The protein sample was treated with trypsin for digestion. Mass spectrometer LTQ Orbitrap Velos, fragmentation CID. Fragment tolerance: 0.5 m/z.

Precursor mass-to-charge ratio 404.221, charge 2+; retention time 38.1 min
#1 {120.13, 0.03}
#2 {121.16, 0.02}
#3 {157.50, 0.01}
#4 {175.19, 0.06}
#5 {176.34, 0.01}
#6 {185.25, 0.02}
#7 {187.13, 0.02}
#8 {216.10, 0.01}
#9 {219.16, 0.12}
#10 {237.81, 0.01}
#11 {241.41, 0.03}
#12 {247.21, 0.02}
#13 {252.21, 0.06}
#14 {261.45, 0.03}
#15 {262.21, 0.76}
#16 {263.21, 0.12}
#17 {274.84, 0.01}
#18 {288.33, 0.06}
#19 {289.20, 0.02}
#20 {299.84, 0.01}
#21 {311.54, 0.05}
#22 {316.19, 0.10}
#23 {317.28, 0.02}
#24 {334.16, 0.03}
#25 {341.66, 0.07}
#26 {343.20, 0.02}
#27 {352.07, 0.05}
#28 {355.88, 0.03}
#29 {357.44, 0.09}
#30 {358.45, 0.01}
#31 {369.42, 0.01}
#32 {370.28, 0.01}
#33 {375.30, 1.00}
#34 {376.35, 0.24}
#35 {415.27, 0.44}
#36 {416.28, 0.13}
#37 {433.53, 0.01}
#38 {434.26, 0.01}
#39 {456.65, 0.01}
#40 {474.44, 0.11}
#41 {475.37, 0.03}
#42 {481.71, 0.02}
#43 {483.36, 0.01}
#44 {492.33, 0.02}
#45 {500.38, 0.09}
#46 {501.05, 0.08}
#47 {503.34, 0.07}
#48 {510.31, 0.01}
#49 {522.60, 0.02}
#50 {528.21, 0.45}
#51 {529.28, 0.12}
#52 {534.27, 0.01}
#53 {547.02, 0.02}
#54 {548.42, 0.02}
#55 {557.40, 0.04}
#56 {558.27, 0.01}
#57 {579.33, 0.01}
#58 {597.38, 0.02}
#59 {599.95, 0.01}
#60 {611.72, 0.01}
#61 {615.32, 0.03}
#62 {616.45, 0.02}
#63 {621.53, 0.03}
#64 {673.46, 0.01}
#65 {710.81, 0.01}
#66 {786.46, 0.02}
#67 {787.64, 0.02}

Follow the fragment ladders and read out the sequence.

For precursor m/z 404.221 and charge 2+: neutral mass 806.427 Da.

y ions read from the C-terminal end; the starting point is water plus a proton (19.018):
y1 175.19: +156.17 = R
y2 262.21: +87.02 = S
y3 375.30: +113.09 = L/I
y4 474.44: +99.14 = V
y5 621.53: +147.09 = F
Last y -> MH+ (whole peptide): 185.90 = a gap that fits W, or A + D, or E + G, or S + V (order open)

Sequence with mass gaps: <185.90>FVLSR. Leu and Ile weigh the same, so both are written L.

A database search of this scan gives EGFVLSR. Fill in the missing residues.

185.90 = EG (calculated 186.064)
Whole peptide: calculated 806.429 Da, measured 806.427.

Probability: 95%
Annotation: 120.13 Imm-F, 175.19 y1+, 262.21 y2+, 316.19 b3-H2O+, 334.16 b3+, 375.30 y3+, 376.35 y3+ 13C, 415.27 b4-H2O+, 416.28 b4-H2O+ 13C, 474.44 y4+, 475.37 y4+ 13C, 615.32 b6-H2O+, 621.53 y5+